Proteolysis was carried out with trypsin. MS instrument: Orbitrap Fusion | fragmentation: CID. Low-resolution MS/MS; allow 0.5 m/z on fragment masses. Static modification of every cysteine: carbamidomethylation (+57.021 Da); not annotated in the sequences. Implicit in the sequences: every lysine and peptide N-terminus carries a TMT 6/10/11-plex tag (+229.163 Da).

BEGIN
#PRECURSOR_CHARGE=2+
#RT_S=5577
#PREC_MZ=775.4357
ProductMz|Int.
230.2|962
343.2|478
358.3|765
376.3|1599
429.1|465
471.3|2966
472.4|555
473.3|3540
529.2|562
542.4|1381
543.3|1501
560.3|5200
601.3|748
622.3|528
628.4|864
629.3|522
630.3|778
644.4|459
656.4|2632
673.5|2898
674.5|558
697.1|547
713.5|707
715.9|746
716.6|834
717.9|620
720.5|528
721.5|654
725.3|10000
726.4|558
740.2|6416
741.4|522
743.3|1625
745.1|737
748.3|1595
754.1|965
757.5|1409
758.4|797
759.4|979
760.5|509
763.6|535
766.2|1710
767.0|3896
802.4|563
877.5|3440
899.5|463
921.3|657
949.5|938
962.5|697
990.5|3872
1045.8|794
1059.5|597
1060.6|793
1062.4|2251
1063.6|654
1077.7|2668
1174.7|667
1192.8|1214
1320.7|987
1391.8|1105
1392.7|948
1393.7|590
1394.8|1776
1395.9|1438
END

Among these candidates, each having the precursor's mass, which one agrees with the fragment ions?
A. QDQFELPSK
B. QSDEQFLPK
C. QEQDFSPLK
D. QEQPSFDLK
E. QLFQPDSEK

Choice A (QDQFELPSK).

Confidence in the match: high
Identified fragments:
- 376.3: y1
- 473.3: b2
- 542.4: y3-H2O
- 543.3: y3-NH3
- 560.3: y3
- 601.3: b3
- 656.4: y4-NH3
- 673.5: y4
- 674.5: y4 isotope
- 720.5: a4
- 748.3: b4
- 802.4: y5
- 877.5: b5
- 949.5: y6
- 962.5: a6
- 990.5: b6
- 1060.6: y7-NH3
- 1077.7: y7
- 1192.8: y8